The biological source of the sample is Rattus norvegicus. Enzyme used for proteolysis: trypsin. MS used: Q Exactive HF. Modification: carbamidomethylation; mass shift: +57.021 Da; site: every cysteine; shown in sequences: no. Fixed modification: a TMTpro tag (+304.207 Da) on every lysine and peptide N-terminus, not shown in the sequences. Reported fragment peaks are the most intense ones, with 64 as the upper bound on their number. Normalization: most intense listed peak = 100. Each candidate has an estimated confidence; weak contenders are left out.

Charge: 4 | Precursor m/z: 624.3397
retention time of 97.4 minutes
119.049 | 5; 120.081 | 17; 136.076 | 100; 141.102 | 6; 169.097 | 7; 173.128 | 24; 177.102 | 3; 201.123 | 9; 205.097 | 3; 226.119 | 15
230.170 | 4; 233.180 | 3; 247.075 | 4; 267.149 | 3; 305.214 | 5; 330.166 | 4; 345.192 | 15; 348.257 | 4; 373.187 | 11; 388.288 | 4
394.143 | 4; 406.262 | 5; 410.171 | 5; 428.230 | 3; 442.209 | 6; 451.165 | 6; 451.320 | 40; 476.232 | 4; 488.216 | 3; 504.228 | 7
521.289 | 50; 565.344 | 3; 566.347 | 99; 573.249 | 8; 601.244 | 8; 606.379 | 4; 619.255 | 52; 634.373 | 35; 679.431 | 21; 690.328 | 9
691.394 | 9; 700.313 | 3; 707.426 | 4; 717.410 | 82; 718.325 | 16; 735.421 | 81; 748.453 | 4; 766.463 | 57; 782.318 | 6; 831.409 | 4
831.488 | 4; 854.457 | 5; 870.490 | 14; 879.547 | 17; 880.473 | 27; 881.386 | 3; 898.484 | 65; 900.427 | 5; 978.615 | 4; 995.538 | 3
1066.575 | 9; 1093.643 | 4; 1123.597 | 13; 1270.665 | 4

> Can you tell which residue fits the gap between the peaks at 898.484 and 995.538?
The difference is 97.054, which corresponds to proline (P), residue mass 97.053.

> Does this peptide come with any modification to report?
No, there is none to report.

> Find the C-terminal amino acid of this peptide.
Lysine, written K.

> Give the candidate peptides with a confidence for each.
{"TDITYPAGFMDVISIDK": "99%"}

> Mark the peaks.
{"451.32": "y1", "566.35": "y2", "679.43": "y3", "766.46": "y4", "879.55": "y5", "978.62": "y6", "1093.64": "y7", "880.47": "y13²⁺", "406.26": "b1", "521.29": "b2", "634.37": "b3", "735.42": "b4", "898.48": "b5", "995.54": "b6", "1066.58": "b7", "1123.60": "b8", "1270.67": "b9", "748.45": "y4-H2O", "717.41": "b4-H2O", "606.38": "a3", "707.43": "a4", "870.49": "a5", "141.10": "internal PA-CO", "169.10": "internal PA", "173.13": "internal IS-CO", "177.10": "internal GF-CO", "201.12": "internal IS", "205.10": "internal GF", "226.12": "internal PAG", "247.08": "internal MD", "330.17": "internal DIT", "373.19": "internal PAGF", "394.14": "internal FMD", "451.17": "internal GFMD", "504.23": "internal PAGFM", "619.26": "internal PAGFMD", "120.08": "Imm-F", "136.08": "Imm-Y", "305.21": "intact tag"}

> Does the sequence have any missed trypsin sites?
It has none.